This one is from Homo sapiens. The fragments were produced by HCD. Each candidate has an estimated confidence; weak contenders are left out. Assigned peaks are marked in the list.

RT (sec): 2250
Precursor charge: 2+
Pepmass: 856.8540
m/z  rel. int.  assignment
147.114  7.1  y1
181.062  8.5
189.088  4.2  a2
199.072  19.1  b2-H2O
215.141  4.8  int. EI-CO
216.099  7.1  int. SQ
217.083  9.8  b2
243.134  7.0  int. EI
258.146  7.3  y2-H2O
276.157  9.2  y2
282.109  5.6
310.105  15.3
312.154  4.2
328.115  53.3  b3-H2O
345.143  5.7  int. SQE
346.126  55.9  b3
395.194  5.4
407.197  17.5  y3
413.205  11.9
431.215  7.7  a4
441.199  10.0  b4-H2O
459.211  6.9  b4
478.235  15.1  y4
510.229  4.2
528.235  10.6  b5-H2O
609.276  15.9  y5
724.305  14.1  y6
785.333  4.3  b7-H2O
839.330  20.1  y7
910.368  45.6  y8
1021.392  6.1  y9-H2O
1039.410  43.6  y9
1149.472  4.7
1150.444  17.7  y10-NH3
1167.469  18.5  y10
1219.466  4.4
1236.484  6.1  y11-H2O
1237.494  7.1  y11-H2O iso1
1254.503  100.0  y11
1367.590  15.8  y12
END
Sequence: ESEISQEADDMAMEK
Estimated probability: 0.99
Mods: none; Calculated mass: 1711.6917 Da; Mass error: +1.0 ppm; Share of listed intensity explained: 90%; Bond coverage: 13 of 14